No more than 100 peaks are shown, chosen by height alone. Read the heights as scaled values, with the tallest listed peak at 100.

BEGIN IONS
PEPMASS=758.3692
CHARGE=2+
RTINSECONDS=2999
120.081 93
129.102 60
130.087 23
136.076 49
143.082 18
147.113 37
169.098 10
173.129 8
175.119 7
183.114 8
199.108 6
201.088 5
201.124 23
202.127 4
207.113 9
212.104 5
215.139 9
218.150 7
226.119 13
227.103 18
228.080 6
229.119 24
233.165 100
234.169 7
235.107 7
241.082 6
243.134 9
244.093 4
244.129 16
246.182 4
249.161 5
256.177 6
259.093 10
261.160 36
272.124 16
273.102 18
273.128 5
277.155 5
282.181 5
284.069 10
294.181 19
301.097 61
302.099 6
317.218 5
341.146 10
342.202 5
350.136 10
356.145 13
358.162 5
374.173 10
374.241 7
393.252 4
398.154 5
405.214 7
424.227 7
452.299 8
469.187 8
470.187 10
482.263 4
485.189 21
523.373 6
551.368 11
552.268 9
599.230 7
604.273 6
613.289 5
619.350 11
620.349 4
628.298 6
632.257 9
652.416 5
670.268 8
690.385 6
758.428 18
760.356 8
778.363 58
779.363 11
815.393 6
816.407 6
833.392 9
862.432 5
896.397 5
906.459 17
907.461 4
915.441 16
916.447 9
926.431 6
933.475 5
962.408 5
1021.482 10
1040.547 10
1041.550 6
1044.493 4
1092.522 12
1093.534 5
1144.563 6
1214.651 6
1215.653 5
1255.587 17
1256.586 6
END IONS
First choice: FIYADKPEEEFK (prob. 0.90)
Precursor error: -3.6 ppm
Explained intensity: 56%
Bonds covered: 8 of 11
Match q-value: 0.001
Protein match: Protease II (ptrB, Q73KS7)
What each peak is:
147.113 y1
294.181 y2
552.268 y4
778.363 y6
906.459 y7
1021.482 y8
1092.522 y9
1255.587 y10
628.298 y10++
261.160 b2
424.227 b3
129.102 y1-H2O
130.087 y1-NH3
277.155 y2-NH3
405.214 y3-H2O
760.356 y6-H2O
233.165 a2
199.108 internal PE-CO
207.113 internal YA-CO
227.103 internal PE
235.107 internal YA
241.082 internal EE-H2O
244.129 internal DK
259.093 internal EE
350.136 internal YAD
356.145 internal PEE
485.189 internal PEEE
632.257 internal PEEEF
120.081 immonium F
136.076 immonium Y
234.169 a2 isotope
779.363 y6 isotope
907.461 y7 isotope
1093.534 y9 isotope
1256.586 y10 isotope

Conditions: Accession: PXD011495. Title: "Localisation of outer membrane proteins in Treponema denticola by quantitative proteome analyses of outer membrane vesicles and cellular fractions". Taxonomy: Treponema denticola ATCC 35405. Experimental condition: strain: ATCC 35405. The sample was digested using trypsin. Run on Q Exactive, fragmented with HCD.